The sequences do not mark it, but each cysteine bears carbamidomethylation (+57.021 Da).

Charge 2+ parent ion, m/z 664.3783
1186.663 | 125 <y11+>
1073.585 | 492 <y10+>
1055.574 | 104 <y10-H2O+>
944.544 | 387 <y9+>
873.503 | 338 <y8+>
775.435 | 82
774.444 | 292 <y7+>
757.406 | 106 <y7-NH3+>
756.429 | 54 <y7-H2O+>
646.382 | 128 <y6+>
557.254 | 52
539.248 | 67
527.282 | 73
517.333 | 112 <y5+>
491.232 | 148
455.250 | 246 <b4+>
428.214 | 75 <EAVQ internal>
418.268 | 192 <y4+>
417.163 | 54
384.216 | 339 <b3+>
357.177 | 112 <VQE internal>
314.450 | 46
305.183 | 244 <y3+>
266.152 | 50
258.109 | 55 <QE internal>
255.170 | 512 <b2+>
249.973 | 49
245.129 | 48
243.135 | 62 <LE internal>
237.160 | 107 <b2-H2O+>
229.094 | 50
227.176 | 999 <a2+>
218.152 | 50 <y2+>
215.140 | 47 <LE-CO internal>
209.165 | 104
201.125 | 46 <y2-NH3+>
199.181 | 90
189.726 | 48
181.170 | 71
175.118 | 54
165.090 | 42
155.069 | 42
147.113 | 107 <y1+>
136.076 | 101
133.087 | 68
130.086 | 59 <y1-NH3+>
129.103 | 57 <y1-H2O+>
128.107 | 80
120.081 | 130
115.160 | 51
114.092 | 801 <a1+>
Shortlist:
  [+42.0106]-VLEAVQEVLSAK [fair, 75%]
Neutral mass: 1326.742 Da

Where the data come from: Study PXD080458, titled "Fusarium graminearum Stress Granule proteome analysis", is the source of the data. The biological material was derived from Fusarium graminearum. Sample conditions: extract: stress granule-enriched fraction. Digestion: trypsin. The mass spectrometer used for acquisition was Q Exactive.